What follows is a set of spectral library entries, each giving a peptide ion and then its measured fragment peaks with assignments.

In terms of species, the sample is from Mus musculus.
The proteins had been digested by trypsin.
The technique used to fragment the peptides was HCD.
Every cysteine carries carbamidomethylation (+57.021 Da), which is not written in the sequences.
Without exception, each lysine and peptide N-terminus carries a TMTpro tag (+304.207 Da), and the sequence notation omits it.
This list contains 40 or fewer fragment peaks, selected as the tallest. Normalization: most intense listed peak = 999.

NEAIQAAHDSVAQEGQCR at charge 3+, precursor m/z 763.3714
175.119 144 y1+
209.103 86 int AH
242.150 104 int IQ
253.093 294 int HD
310.173 83
366.714 237
419.258 93 b1+
430.743 155
466.263 188
520.229 430 y4+
548.300 373 b2+
556.313 129
570.310 168 b8++
619.338 975 b3+
627.823 589 b9++
643.780 376 y11++
649.272 229 y5+
662.333 147 b10-H2O++
671.339 268 b10++
711.868 153 b11-H2O++
721.373 90
732.421 657 b4+
756.392 158 b12++
757.367 100 p-H2O+++
757.699 253 p-NH3+++
777.330 331 y6+
848.367 705 y7+
860.479 429 b5+
931.516 442 b6+
947.435 311 y8+
1002.554 681 b7+
1034.467 955 y9+
1064.486 227
1066.993 156
1149.494 999 y10+
1286.555 565 y11+
1357.591 285 y12+
1428.626 196 y13+
1539.663 91 y14-NH3+
1557.691 88
ID confidence: 0.99

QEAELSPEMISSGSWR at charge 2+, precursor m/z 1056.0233
175.119 156 y1+
227.102 67
230.170 63
305.214 54 tag ion
405.278 58 a1+
433.273 216 b1+
562.316 190 b2+
633.353 116 b3+
679.315 85 y6+
762.395 259 b4+
812.499 268
875.479 165 b5+
923.440 119 y8+
962.511 210 b6+
1038.563 59
1041.519 63
1047.519 226 p-NH3++
1149.535 202 y10+
1150.538 318
1189.610 51
1236.568 145 y11+
1237.571 224
1320.653 64
1349.654 88 y12+
1350.656 252
1478.696 51 y13+
1479.699 151
1549.734 84 y14+
1550.737 279
1679.777 280
1807.838 69
1879.868 63
1882.883 90
1933.889 156
1936.893 82
1949.915 84
1950.908 615
1951.908 999
1954.918 487
1980.906 62
ID confidence: 0.99

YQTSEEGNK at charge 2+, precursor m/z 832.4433
175.119 80
210.025 59
230.170 100
248.082 107
280.096 999
305.214 94 tag ion
321.208 58
427.139 56
441.272 59
451.321 86 y1+
468.279 124 b1+
596.337 69 b2+
616.336 41
622.386 96 y3+
692.811 82
751.428 51 y4+
779.916 74
823.437 134 p-H2O++
823.926 93 p-NH3++
880.469 52 y5+
883.467 40
913.459 105 b5+
967.505 59 y6+
1042.501 156 b6+
1068.546 81 y7+
1213.568 58 b8+
1231.584 46
1359.674 72
1367.592 65
1384.615 890
1434.718 77
1485.709 70
1489.731 62
1491.737 47
1501.754 137
1502.743 339
1503.743 490
1506.754 245
1507.753 258
1508.755 314
ID confidence: 0.99

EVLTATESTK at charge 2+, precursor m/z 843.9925
230.170 206
233.180 91
305.214 158 tag ion
359.204 106
406.262 105 a1+
434.257 663 b1+
451.320 316 y1+
505.331 106 a2+
533.326 562 b2+
552.368 197 y2+
639.400 442 y3+
646.410 539 b3+
747.458 361 b4+
768.442 216 y4+
800.484 117 b5-H2O+
818.494 278 b5+
821.981 102
827.424 160
834.988 379 p-H2O++
869.491 393 y5+
919.542 198 b6+
940.527 371 y6+
1030.574 116 b7-H2O+
1041.575 522 y7+
1048.584 271 b7+
1135.616 159 b8+
1154.659 415 y8+
1218.653 107 b9-H2O+
1253.729 318 y9+
1382.771 113
1454.808 116
1457.820 147
1508.832 127
1513.850 90
1524.852 216
1525.846 772
1526.844 999
1529.854 404
1530.859 464
1531.862 735
ID confidence: 0.99